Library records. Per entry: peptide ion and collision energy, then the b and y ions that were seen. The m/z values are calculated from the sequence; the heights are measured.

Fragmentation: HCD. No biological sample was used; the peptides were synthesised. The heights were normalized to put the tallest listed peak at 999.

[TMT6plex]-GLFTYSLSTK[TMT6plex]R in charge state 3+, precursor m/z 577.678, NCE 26
778.958[999] <b10 2+>
175.119[539] <y1>
898.487[330] <b6>
648.392[300] <b4>
666.380[230] <y9 2+>
542.322[200] <y7 2+>
547.344[170] <b3>
811.455[150] <b5>
287.192[140] <b1>
592.845[120] <y8 2+>
400.276[110] <b2>
722.922[110] <y10 2+>
266.692[90] <y2 2+>
720.457[90] <y4>
417.274[80] <y5 2+>

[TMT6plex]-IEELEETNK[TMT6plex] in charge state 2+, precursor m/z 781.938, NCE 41
601.339[999] <b3>
472.297[729] <b2>
343.254[529] <b1>
843.466[470] <b5>
714.424[390] <b4>
376.276[380] <y1>
591.366[340] <y3>
972.509[270] <b6>
490.319[260] <y2>
720.409[190] <y4>
849.452[140] <y5>
962.536[120] <y6>
1073.556[100] <b7>
1220.621[100] <y8>
1187.599[60] <b8>
1091.578[50] <y7>

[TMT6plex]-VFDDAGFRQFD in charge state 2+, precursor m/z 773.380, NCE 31
706.361[999] <b4>
840.400[799] <y7>
591.334[719] <b3>
329.239[619] <b1>
569.298[390] <b8 2+>
955.427[360] <y8>
706.862[330] <b10 2+>
834.419[190] <b6>
633.327[180] <b9 2+>
1217.522[180] <y10>
476.307[170] <b2>
777.398[120] <b5>
281.113[90] <y2>
981.488[90] <b7>
1070.454[70] <y9>
769.363[50] <y6>
134.045[40] <y1>
565.273[40] <y4>
409.172[30] <y3>
712.341[20] <y5>
1137.589[10] <b8>

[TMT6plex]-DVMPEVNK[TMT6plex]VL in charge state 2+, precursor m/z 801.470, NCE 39
345.197[999] <b1>
801.540[809] <y5>
444.266[619] <b2>
575.306[470] <b3>
1027.635[190] <y7>
686.389[120] <b8 2+>
702.471[110] <y4>
231.170[100] <y2>
588.428[80] <y3>
900.470[70] <b6>
1014.513[50] <b7>
735.923[40] <b9 2+>
1158.675[40] <y8>
930.582[30] <y6>
132.102[10] <y1>